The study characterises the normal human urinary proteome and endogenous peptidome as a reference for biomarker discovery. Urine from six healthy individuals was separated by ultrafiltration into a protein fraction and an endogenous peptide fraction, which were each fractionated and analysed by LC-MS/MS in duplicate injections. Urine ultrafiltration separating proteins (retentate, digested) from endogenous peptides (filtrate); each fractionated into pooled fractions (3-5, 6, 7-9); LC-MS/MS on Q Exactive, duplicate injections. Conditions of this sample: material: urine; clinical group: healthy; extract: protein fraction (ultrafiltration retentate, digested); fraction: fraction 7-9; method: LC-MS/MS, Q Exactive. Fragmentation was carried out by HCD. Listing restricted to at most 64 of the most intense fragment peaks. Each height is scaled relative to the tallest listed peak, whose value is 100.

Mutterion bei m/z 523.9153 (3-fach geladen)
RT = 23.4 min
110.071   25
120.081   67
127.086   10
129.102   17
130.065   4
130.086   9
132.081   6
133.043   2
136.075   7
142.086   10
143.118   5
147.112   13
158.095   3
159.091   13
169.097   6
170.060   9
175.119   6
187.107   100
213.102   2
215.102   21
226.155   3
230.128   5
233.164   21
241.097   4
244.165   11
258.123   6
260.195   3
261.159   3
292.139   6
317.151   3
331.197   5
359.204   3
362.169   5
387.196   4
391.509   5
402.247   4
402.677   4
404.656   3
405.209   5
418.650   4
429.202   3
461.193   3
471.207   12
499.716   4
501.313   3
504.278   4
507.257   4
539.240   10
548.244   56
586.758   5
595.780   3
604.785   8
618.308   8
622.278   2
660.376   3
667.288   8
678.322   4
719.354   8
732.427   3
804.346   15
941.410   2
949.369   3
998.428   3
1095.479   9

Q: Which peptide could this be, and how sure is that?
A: DVFLPGHHC[Carbamidomethyl]SC[Carbamidomethyl]LK (0.99)

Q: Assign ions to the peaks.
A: 187.107 (a_2), 120.081 (imm. F), 548.244 (y_9++), 110.071 (imm. H), 233.164 (FL-CO internal), 215.102 (b_2), 129.102 (y_1-H2O), 804.346 (y_6), 147.112 (y_1), 471.207 (y_7++), 539.240 (y_9-H2O++), 130.086 (y_1-NH3), 1095.479 (y_9), 604.785 (y_10++), 667.288 (y_5), 292.139 (PGH internal), 362.169 (b_3), 402.677 (y_6++), 499.716 (y_8++), 678.322 (y_11++), 507.257 (y_4), 261.159 (FL internal), 998.428 (y_8), 260.195 (y_2), 429.202 (PGHH internal), 595.780 (y_10-H2O++), 941.410 (y_7), 133.043 (imm. C(cam))

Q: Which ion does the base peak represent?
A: m/z 187.107 is a_2: the first 2 residues (DV), charge 1+, minus CO.

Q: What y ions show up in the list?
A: y1, y2, y4, y5, y6, y7, y8, y9, y10 and y11.

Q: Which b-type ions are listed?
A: b2 and b3.